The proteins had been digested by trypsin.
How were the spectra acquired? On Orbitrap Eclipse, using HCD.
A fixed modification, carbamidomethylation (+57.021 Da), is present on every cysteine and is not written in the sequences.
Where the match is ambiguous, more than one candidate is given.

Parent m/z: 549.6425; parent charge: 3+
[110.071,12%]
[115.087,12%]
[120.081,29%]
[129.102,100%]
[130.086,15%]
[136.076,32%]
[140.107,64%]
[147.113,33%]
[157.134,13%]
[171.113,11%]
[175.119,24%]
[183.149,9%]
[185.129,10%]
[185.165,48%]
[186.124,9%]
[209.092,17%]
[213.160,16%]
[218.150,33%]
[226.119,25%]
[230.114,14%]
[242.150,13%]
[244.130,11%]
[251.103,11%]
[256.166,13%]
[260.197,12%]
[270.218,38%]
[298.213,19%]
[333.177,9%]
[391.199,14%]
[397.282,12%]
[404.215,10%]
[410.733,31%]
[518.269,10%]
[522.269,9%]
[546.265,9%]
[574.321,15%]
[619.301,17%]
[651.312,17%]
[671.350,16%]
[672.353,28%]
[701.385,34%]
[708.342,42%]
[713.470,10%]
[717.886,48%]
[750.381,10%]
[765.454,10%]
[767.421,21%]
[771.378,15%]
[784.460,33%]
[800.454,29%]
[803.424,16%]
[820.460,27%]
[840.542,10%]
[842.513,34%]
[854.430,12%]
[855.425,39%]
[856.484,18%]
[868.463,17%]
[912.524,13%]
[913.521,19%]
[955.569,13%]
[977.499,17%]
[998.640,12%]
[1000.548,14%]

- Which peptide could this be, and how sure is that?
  {"IVK[Propionyl]EAHEPLAVADAK": 0.90}

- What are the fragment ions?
  147.113 -> y1, 218.150 -> y2, 333.177 -> y3, 404.215 -> y4, 574.321 -> y6, 784.460 -> y8, 717.886 -> y13^2+, 767.421 -> y14^2+, 213.160 -> b2, 397.282 -> b3, 129.102 -> y1-18, 130.086 -> y1-17, 185.165 -> a2, 242.150 -> internal-AVA, 522.269 -> internal-K[Propionyl]EAH, 110.071 -> imm. H

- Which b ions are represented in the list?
  b2 and b3.

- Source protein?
  Nucleolar protein 58 (NOP58, Q9Y2X3, Homo sapiens), residues 79 to 93.

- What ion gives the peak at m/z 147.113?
  Ion y1 is the peak at m/z 147.113: the last residue (K), charge 1+.

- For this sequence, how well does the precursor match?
  Calculated m/z 549.6419 implies an error of +1.1 ppm.